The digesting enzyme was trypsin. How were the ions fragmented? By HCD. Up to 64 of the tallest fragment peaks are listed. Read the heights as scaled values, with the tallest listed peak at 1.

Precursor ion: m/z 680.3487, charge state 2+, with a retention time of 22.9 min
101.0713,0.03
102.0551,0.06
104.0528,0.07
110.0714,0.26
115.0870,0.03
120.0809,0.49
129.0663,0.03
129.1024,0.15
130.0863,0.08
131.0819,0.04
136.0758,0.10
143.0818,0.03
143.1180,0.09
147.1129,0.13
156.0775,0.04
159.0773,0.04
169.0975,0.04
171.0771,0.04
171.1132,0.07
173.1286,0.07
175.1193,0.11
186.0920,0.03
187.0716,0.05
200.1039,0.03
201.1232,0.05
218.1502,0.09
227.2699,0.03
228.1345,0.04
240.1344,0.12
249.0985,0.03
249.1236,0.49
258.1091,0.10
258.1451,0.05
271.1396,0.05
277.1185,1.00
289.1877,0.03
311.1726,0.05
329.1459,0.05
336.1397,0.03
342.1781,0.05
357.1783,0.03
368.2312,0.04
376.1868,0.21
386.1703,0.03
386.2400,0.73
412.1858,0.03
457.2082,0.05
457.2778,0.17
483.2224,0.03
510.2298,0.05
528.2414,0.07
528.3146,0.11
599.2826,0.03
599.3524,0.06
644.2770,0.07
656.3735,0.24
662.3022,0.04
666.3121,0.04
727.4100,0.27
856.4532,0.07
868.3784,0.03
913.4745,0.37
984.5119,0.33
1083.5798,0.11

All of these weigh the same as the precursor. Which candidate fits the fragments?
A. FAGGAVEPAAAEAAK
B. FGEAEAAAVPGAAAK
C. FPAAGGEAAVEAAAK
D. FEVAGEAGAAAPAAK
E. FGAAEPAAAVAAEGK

Answer: D (FEVAGEAGAAAPAAK). Matched b and y ions per candidate: 3 for A, 3 for B, 3 for C, 15 for D and 1 for E.

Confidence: 0.99
Assignments:
| m/z | ion |
|---|---|
| 277.1185 | b2 |
| 386.2400 | y4 |
| 249.1236 | a2 |
| 120.0809 | immonium F |
| 913.4745 | y11 |
| 984.5119 | y12 |
| 727.4100 | y9 |
| 656.3735 | y8 |
| 376.1868 | b3 |
| 457.2778 | y5 |
| 129.1024 | y1-H2O |
| 147.1129 | y1 |
| 240.1344 | internal-AAP |
| 1083.5798 | y13 |
| 528.3146 | y6 |
| 258.1091 | internal-AGE |
| 218.1502 | y2 |
| 143.1180 | internal-VA-CO |
| 130.0863 | y1-NH3 |
| 171.1132 | internal-VA |
| 856.4532 | y10 |
| 599.3524 | y7 |
| 102.0551 | immonium E |
| 201.1232 | y2-NH3 |
| 329.1459 | internal-AGEA |
| 311.1726 | internal-AAAP |
| 271.1396 | internal-AGAA |
| 187.0716 | internal-GE |
| 169.0975 | internal-AP |
| 228.1345 | internal-VAG |
| 368.2312 | y4-H2O |
| 159.0773 | internal-GE-CO |
| 289.1877 | y3 |
| 129.0663 | internal-AG |
| 143.0818 | internal-AA |
| 101.0713 | internal-AG-CO |
| 200.1039 | internal-AGA |
| 357.1783 | internal-EVAG |
| 115.0870 | internal-AA-CO |